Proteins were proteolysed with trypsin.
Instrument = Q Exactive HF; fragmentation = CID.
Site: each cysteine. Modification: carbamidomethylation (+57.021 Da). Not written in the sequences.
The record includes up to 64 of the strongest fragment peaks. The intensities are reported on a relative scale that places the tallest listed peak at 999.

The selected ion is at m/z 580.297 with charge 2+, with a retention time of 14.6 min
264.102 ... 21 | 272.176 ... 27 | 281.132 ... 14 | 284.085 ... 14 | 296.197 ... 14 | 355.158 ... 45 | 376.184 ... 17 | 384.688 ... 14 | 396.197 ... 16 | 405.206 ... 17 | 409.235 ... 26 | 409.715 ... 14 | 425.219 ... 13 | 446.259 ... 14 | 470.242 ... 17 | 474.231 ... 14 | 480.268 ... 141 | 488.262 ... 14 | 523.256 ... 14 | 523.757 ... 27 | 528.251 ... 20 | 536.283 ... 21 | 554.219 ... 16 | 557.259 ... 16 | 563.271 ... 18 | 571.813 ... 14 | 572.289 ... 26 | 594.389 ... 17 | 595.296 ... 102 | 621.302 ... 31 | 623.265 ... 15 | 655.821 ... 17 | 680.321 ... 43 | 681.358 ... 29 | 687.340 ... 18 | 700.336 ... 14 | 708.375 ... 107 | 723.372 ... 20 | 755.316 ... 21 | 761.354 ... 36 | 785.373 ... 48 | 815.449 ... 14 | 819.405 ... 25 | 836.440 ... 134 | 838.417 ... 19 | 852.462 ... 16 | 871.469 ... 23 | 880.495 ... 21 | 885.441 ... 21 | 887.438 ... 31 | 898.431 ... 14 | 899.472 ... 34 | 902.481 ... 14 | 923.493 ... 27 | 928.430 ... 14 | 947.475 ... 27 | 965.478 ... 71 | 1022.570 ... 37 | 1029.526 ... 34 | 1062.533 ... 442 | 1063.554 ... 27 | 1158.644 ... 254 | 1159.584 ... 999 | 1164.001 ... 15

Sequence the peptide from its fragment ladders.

Precursor at m/z 580.297 and 2+, hence neutral mass 1158.579 Da.

y ladder, starting at 19.018 for water plus a proton, read from the C-terminus:
y2 272.176: +253.158 = a gap that could be P + R
y3 409.235: +137.059 = H
y4 480.268: +71.033 = A
y5 595.296: +115.028 = D
y6 708.375: +113.079 = L/I
y7 836.440: +128.065 = Q
y8 965.478: +129.038 = E
y9 1062.533: +97.055 = P
Last y ion to MH+: 97.05 = P

Reading, N- to C-terminus: PPEQLDAH(253.158 Da) (unresolved stretches are given as masses). Each L may be isoleucine.

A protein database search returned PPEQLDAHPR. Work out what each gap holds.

Gap 253.158 -> PR (253.154)
Calculated mass 1158.578 Da; observed 1158.579 Da.

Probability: 99%
What each peak is:
272.176	y2
409.235	y3
480.268	y4
595.296	y5
708.375	y6
836.440	y7
965.478	y8
1062.533	y9
680.321	b6
819.405	y7-NH3
409.715	y7-H2O++
947.475	y8-H2O
474.231	y8-H2O++
523.256	y9-NH3++
1159.584	parent